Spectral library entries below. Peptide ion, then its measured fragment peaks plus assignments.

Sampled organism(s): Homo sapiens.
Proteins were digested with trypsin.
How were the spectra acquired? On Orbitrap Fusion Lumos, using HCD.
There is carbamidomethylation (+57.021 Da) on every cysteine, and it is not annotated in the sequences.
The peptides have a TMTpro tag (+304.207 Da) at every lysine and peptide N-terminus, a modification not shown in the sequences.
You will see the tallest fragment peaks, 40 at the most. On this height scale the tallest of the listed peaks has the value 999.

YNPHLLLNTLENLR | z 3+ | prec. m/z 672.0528
110.071[157] (immonium H);120.081[51]
136.076[66] (immonium Y);159.091[101]
175.119[90] (y1);178.403[163]
178.409[742];207.124[138] (int. PH-CO)
210.025[46];235.118[69] (int. PH)
283.139[135];386.209[195]
394.722[999];402.245[77] (y3)
408.719[596] (b4++);451.264[42]
451.320[74];465.261[295] (b5++)
468.277[114] (b1);505.331[39]
521.804[120] (b6++);531.287[42] (y4)
554.326[38] (a2);576.368[37]
582.320[931] (b2);644.372[72] (y5)
679.373[105] (b3);704.425[89]
745.419[98] (y6);816.432[46] (b4)
859.462[266] (y7);867.490[90]
930.515[39];972.546[337] (y8)
1068.606[46] (y9-NH3);1085.629[431] (y9)
1198.713[275] (y10);1199.716[299] (y10 isotope)
1336.776[46];1433.826[56]
Reliability: high

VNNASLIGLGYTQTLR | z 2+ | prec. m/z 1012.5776
112.563[227];175.119[327] (y1)
178.404[636];178.410[726]
230.170[213];305.214[294] (tag ion)
376.288[374] (a1);404.283[718] (b1)
518.326[212] (b2);632.369[274] (b3)
703.406[265] (b4);790.438[315] (b5)
838.441[297] (y7);903.522[335] (b6)
991.066[135];1004.072[344] (precursor-NH3++)
1004.565[999];1008.546[542] (y9)
1009.549[608] (y9 isotope);1016.605[343] (b7)
1073.627[146] (b8);1074.630[158] (b8 isotope)
1121.630[252] (y10);1122.633[383]
1234.715[131] (y11);1235.717[278]
1321.746[225] (y12);1322.749[563]
1392.784[133] (y13);1393.787[350]
1507.830[291] (b12);1604.844[125]
1620.867[154] (y15);1621.872[891]
1720.940[143];1795.981[129]
1846.989[140];1863.012[235]
1864.010[685];1868.020[436]
Reliability: high

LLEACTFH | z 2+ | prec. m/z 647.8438
110.071[359] (immonium H);120.081[170] (immonium F)
156.077[999] (y1);178.406[289]
230.170[50];285.134[79] (y2-H2O)
303.145[203] (y2);305.214[50] (tag ion)
390.303[57] (a1);400.745[36]
404.192[55] (y3);418.298[242] (b1)
451.320[46];461.304[41]
522.357[36];531.382[201] (b2)
560.372[45];564.223[66] (y4)
635.259[71] (y5);635.440[40]
659.440[42];660.425[436] (b3)
731.462[305] (b4);800.483[150]
863.497[100] (a5);877.385[45] (y7)
891.492[231] (b5);901.529[59]
948.514[50];964.544[66] (a6)
974.528[154] (b6-H2O);992.539[199] (b6)
1111.611[87] (a7);1121.595[43] (b7-H2O)
1133.739[60];1134.738[61]
1138.552[41];1138.753[40]
1139.609[35] (b7);1140.558[42]
Reliability: high

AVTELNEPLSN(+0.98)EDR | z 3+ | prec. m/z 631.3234
175.119[212] (y1);178.403[143]
178.410[364];183.149[153]
226.082[100] (int. NE-H2O);228.134[55] (int. LN)
244.093[53] (int. NE);279.682[70]
290.145[134] (y2);305.214[55] (tag ion)
344.204[60];376.251[192] (b1)
416.195[109] (y7++);419.188[410] (y3)
451.320[77];475.320[340] (b2)
531.293[66];534.214[188] (y4)
548.299[45];558.356[176] (b3-H2O)
576.367[238] (b3);580.364[50]
582.310[45];621.246[453] (y5)
677.415[79] (a4);687.399[90] (b4-H2O)
704.408[49];705.409[999] (b4)
734.330[202] (y6);818.493[283] (b5)
831.382[826] (y7);932.535[111] (b6)
942.413[46] (y8-H2O);960.424[87] (y8)
1044.550[54] (b7-NH3);1061.577[107] (b7)
1074.466[109] (y9);1100.625[54]
1101.622[60];1106.641[59]
Reliability: high